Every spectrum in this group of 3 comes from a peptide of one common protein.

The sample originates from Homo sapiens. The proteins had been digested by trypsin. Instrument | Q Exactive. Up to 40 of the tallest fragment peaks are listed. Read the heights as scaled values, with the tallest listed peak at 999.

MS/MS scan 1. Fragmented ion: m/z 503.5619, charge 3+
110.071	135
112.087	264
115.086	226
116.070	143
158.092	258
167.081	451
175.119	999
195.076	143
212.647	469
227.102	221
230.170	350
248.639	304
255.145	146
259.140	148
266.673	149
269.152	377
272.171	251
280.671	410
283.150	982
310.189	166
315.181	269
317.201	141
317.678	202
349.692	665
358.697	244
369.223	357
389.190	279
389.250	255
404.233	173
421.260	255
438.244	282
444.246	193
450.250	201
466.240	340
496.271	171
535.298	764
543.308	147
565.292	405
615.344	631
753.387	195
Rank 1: (+229.16)-SSRS(+79.97)S(+79.97)PELTR (prob. 99%)
Assignments:
- 112.087: Imm-R-NH3
- 158.092: y1-NH3
- 175.119: y1
- 230.170: whole tag
- 259.140: y2-NH3
- 280.671: b3++
- 315.181: b4-H3PO4++
- 317.201: b1
- 389.250: y3
- 404.233: b2
- 543.308: b3-NH3
- 615.344: y5

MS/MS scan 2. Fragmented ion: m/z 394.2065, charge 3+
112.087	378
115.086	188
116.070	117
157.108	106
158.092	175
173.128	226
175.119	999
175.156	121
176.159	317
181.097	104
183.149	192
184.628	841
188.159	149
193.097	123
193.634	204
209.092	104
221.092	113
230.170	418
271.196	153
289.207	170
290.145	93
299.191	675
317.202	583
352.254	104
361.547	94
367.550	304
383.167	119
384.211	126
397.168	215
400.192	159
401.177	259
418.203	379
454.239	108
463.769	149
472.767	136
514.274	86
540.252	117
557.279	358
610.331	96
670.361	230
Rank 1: (+229.16)-S(+79.97)PIRQDR (prob. 99%)
Assignments:
- 112.087: Imm-R-NH3
- 157.108: y1-H2O
- 158.092: y1-NH3
- 175.119: y1
- 230.170: whole tag
- 290.145: y2
- 361.547: precursor-H3PO4+++
- 384.211: y6-NH3++
- 397.168: b1
- 400.192: y3-H2O
- 401.177: y3-NH3
- 418.203: y3
- 557.279: y4-NH3
- 610.331: int. PIRQD
- 670.361: y5-NH3

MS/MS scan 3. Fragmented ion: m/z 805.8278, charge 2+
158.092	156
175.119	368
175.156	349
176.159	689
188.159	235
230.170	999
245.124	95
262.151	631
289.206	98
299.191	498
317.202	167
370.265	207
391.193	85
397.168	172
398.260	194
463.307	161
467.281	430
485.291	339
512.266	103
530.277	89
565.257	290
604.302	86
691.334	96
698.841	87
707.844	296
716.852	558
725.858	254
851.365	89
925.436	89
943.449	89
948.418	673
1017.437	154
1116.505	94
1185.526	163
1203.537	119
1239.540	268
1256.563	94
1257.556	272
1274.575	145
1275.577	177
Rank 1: (+229.16)-S(+79.97)VS(+79.97)PC(+57.02)SNVESR (prob. 99%)
Assignments:
- 158.092: y1-NH3
- 175.119: y1
- 230.170: whole tag
- 245.124: y2-NH3
- 262.151: y2
- 391.193: y3
- 397.168: b1
- 398.260: b2-H3PO4
- 565.257: b3-H3PO4
- 604.302: y5
- 691.334: y6
- 851.365: y7
- 948.418: y8
- 1017.437: y9-H3PO4
- 1116.505: y10-H3PO4

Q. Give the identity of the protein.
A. Serine/arginine repetitive matrix protein 2 (SRRM2, Q9UQ35).